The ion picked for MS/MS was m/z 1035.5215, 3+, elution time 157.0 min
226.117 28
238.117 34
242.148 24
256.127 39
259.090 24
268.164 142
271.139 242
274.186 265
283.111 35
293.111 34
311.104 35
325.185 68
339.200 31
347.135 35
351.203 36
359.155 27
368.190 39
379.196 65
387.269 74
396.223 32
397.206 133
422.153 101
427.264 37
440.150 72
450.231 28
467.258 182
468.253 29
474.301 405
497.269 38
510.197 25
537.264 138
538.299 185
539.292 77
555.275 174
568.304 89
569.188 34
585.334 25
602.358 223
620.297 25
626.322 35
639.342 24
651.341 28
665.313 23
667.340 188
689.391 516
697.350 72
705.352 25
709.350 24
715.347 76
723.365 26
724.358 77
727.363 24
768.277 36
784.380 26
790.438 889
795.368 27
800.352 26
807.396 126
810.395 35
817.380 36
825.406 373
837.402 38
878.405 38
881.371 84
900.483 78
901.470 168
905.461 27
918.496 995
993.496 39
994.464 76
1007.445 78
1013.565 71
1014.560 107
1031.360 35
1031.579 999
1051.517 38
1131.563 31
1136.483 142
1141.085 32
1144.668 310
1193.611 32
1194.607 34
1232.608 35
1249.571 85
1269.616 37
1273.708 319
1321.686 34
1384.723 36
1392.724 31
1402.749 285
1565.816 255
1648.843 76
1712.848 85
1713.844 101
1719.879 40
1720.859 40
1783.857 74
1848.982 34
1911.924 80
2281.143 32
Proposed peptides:
1. AAQPVAEGTPASLGAAM[+15.9949]YEEILQTSQSIVR: firm
Mods: oxidation on M17
Elemental formula: C133H218N36O47S
Calculated mass: 3103.5496 Da
Precursor mass error: -2.2 ppm
Bond coverage: 22 of 29
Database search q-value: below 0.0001
Observed mass: 3103.543 Da
Fragment annotation: 274.186 = y2, 387.269 = y3, 474.301 = y4, 602.358 = y5, 689.391 = y6, 790.438 = y7, 918.496 = y8, 1031.579 = y9, 1144.668 = y10, 1273.708 = y11, 1402.749 = y12, 1565.816 = y13, 1712.848 = y14, 1911.924 = y17, 271.139 = b3, 368.190 = b4, 467.258 = b5, 538.299 = b6, 667.340 = b7, 724.358 = b8, 825.406 = b9, 993.496 = b11, 1193.611 = b13, 585.334 = y5-NH3, 900.483 = y8-H2O, 901.470 = y8-NH3, 1013.565 = y9-H2O, 1014.560 = y9-NH3, 1384.723 = y12-H2O, 1648.843 = y14-CH4SO, 1719.879 = y15-CH4SO, 1131.563 = y21-H2O++, 450.231 = b5-NH3, 807.396 = b9-H2O, 1232.608 = b14-H2O, 639.342 = a7, 226.117 = QP internal, 238.117 = GTP-H2O internal, 242.148 = LQ internal, 256.127 = GTP internal, 259.090 = EE internal, 268.164 = PVA internal, 283.111 = M[+15.9949]Y-CO internal, 293.111 = YE internal, 311.104 = M[+15.9949]Y internal, 325.185 = QPV internal, 347.135 = GAAM[+15.9949] internal, 359.155 = AEGT internal, 396.223 = AQPV internal, 397.206 = PVAE internal, 422.153 = YEE internal, 440.150 = M[+15.9949]YE internal, 497.269 = PASLGA internal, 555.275 = PVAEGT internal, 569.188 = M[+15.9949]YEE internal, 1194.607 = b13 isotope, 1713.844 = y14 isotope

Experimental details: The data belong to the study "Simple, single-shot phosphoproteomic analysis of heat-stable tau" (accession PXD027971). Organisms in this study: Macaca mulatta and Rattus norvegicus. Experimental condition: material: dorsolateral prefrontal cortex; time: 15.5 years of age; age group: young; extract: heat-stable fraction, total lysate (unenriched). Protein digestion was performed with trypsin. Instrument for these spectra: Q Exactive.